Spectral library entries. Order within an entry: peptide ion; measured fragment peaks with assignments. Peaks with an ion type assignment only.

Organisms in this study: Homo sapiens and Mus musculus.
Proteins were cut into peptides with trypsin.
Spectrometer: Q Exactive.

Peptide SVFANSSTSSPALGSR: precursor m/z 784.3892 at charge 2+
-----
'120.081': 100 (Imm-F)
'159.113': 44 (a2)
'175.119': 45 (y1)
'186.087': 10 (internal AN)
'187.108': 64 (b2)
'191.118': 18 (internal FA-CO)
'202.082': 14 (internal NS)
'219.112': 22 (internal FA)
'319.172': 39 (y3)
'333.155': 23 (internal FAN)
'334.176': 61 (b3)
'405.212': 17 (b4)
'420.191': 10 (internal FANS)
'432.262': 10 (y4)
'600.348': 62 (y6)
'682.828': 12 (y14-NH3²⁺)
'687.377': 42 (y7)
'774.411': 53 (y8)
'775.881': 18 (precursor-NH3²⁺)
'776.366': 16 (b8-H2O)
'875.461': 77 (y9)
'962.488': 76 (y10)
'1049.525': 73 (y11)
'1146.540': 15 (y12-NH3)
'1163.567': 77 (y12)
'1217.572': 10 (y13-NH3)
'1234.608': 51 (y13)
'1381.669': 20 (y14)
-----
Reliability: 99%

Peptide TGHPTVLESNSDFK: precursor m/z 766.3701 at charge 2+
-----
'110.072': 100 (Imm-H)
'120.081': 12 (Imm-F)
'129.102': 32 (y1-H2O)
'130.086': 6 (y1-NH3)
'147.113': 24 (y1)
'199.107': 5 (internal PT)
'201.123': 5 (internal TV)
'235.120': 11 (internal HP)
'268.139': 6 (a3)
'278.124': 11 (b3-H2O)
'294.181': 19 (y2)
'296.135': 99 (b3)
'678.332': 8 (y12-H2O²⁺)
'678.829': 11 (y12-NH3²⁺)
'687.336': 8 (y12²⁺)
'697.314': 9 (y6)
'757.364': 12 (precursor-H2O²⁺)
'757.867': 18 (precursor-NH3²⁺)
'826.355': 8 (y7)
'835.423': 6 (b8)
'939.438': 13 (y8)
'1038.495': 8 (y9)
'1139.550': 9 (y10)
'1218.591': 6 (y11-H2O)
'1219.582': 7 (y11-NH3)
'1236.612': 70 (y11)
-----
Reliability: 99%